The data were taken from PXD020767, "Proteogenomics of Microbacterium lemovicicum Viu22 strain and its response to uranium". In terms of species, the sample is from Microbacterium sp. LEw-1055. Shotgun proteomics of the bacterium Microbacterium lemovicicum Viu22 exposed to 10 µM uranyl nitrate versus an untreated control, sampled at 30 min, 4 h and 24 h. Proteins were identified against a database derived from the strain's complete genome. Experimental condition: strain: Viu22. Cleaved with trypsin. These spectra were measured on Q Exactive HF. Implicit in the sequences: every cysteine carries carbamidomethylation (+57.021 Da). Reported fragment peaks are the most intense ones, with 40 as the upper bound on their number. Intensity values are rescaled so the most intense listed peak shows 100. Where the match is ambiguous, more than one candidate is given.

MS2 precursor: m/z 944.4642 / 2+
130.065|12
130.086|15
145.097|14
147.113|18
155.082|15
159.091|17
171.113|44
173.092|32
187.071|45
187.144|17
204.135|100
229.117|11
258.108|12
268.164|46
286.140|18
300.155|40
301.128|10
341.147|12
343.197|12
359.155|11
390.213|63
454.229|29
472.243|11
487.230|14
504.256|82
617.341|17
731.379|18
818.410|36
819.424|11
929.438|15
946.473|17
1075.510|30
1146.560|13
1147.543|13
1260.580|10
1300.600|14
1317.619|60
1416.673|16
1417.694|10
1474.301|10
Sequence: ATIGEVGNAEQSNINWGK 0.99
Chemical formula: C80H126N24O29
Monoisotopic mass: 1886.9123 Da
Error: +0.8 ppm
Backbone bonds with an ion: 15 of 17
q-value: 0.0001
Precursor neutral mass: 1886.914 Da
Peak labels: y1 = 147.11 | y2 = 204.14 | y3 = 390.21 | y4 = 504.26 | y5 = 617.34 | y6 = 731.38 | y7 = 818.41 | y8 = 946.47 | y9 = 1075.51 | y10 = 1146.56 | y11 = 1260.58 | y12 = 1317.62 | y13 = 1416.67 | b2 = 173.09 | b4 = 343.20 | b5 = 472.24 | y1-NH3 = 130.09 | y4-NH3 = 487.23 | y8-NH3 = 929.44 | y12-NH3 = 1300.60 | b2-H2O = 155.08 | b3-H2O = 268.16 | b5-H2O = 454.23 | a2 = 145.10 | internal IG = 171.11 | internal GE = 187.07 | internal EV = 229.12 | internal EQ = 258.11 | internal GEV = 286.14 | internal IGE = 300.16 | internal NW = 301.13 | imm(W) = 159.09